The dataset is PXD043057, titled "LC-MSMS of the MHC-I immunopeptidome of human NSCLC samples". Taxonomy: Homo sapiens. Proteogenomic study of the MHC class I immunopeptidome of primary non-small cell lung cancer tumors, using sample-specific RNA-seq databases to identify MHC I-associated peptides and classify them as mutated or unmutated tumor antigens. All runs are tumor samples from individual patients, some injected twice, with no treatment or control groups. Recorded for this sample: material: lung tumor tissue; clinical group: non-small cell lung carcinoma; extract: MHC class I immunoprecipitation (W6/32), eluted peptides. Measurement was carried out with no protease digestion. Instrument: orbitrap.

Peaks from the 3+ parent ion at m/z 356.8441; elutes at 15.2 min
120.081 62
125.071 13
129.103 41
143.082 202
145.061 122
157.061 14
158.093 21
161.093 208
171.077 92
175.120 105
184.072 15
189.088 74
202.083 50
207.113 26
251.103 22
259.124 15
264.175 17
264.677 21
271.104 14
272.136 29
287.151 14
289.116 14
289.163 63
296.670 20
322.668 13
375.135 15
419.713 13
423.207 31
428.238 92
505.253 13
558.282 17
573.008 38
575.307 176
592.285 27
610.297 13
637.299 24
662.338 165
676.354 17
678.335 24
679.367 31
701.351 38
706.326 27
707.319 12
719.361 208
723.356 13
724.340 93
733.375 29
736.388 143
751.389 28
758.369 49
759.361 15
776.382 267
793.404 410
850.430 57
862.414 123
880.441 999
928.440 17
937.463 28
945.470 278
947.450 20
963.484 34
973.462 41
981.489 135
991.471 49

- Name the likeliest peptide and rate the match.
  STSGGSFRNR
Certainty: high

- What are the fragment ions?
  120.08 → immonium F
145.06 → internal SG
158.09 → y1-17
161.09 → a2
171.08 → b2-18
175.12 → y1
184.07 → internal SGG-18
189.09 → b2
202.08 → internal SGG
272.14 → y2-17
289.12 → internal SGGS
289.16 → y2
296.67 → y4(2+)
428.24 → y3-17
505.25 → internal SFRN
575.31 → y4-17
662.34 → y5-17
679.37 → y5
719.36 → y6-17
736.39 → y6
776.38 → y7-17
793.40 → y7
880.44 → y8
963.48 → y9-18
981.49 → y9

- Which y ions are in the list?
  y1, y2, y4, y5, y6, y7, y8 and y9.